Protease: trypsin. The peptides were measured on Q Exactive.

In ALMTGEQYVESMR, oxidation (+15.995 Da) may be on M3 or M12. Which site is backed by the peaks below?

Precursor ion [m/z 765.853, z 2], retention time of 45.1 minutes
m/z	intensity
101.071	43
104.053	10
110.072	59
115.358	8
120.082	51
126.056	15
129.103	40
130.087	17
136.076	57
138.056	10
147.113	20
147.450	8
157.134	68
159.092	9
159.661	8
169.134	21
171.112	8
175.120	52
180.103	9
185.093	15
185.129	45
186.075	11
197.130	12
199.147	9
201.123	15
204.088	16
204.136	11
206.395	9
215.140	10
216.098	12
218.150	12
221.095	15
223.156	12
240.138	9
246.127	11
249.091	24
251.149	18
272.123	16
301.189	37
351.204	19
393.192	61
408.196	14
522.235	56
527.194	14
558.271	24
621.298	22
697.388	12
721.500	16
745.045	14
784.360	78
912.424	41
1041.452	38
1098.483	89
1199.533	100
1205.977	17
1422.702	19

M3 carries the modification: ALM[+15.9949]TGEQYVESMR. Agreement with y6 at 784.360, y9 at 1098.483 and y10 at 1199.533 is found for M3 but not for M12.

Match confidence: near certain, 99%
Fragment annotation: 101.071 is immonium Q; 104.053 is immonium M; 136.076 is immonium Y; 157.134 is a2; 175.120 is y1; 185.129 is b2; 221.095 is internal M[+15.9949]T-CO; 249.091 is internal M[+15.9949]T; 393.192 is y3; 522.235 is y4; 621.298 is y5; 784.360 is y6; 912.424 is y7; 1041.452 is y8; 1098.483 is y9; 1199.533 is y10